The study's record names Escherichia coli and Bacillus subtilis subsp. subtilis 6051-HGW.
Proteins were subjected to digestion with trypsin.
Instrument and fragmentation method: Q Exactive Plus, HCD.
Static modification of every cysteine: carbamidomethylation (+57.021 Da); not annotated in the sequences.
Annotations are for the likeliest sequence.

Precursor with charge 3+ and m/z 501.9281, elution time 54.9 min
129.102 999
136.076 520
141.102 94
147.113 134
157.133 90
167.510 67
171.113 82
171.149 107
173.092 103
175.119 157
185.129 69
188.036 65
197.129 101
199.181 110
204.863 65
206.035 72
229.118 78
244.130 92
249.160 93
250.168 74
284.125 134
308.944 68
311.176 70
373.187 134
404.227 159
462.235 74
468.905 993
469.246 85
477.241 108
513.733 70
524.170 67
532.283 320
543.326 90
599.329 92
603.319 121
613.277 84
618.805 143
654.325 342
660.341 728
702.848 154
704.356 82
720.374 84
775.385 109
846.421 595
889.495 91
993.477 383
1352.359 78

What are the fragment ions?
175.12 y1, 404.23 y3, 532.28 y4, 603.32 y5, 660.34 y6, 846.42 y7, 993.48 y8, 618.81 y10^2, 654.33 y11^2, 702.85 y12^2, 468.91 y12^3, 197.13 b2, 284.13 internal PAD, 462.24 internal ADKF

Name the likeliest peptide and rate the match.
VPADKFWGAQTQR
Probability correct: 99%
Not ruled out: none